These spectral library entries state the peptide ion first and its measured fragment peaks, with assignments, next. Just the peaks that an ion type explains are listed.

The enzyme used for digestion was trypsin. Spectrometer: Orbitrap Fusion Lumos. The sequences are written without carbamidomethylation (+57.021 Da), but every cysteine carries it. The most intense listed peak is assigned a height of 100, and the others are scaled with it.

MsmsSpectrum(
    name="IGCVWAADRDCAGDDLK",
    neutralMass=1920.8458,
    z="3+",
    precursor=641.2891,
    mass=np.array([1492.645, 1808.768, 1306.565, 260.196, 1591.716, 331.142, 147.113, 1751.743, 133.043, 129.102, 618.266, 130.086, 171.112, 375.223, 1235.520, 159.091, 317.127, 1049.458, 778.342, 1475.622, 143.118, 303.149, 547.273, 446.184, 737.821, 503.207, 574.234, 242.187, 525.233]),
    relInt=np.array([100, 76, 49, 39, 36, 32, 20, 20, 18, 13, 9, 9, 9, 8, 8, 7, 6, 5, 5, 5, 4, 4, 3, 3, 3, 3, 3, 3, 3]),
    ann=["y13", "y16", "y12", "y2", "y14", "b3", "y1", "y15", "Imm-C(cam)", "y1-H2O", "y11(2+)", "y1-NH3", "b2", "y3", "y11", "Imm-W", "int(GCV)", "y9", "y7", "y13-NH3", "a2", "a3", "y5", "int(CVW)", "y13-H2O(2+)", "int(GCVW)", "y10-NH3(2+)", "y2-H2O", "y9(2+)"]
)
Assignment confidence: 0.99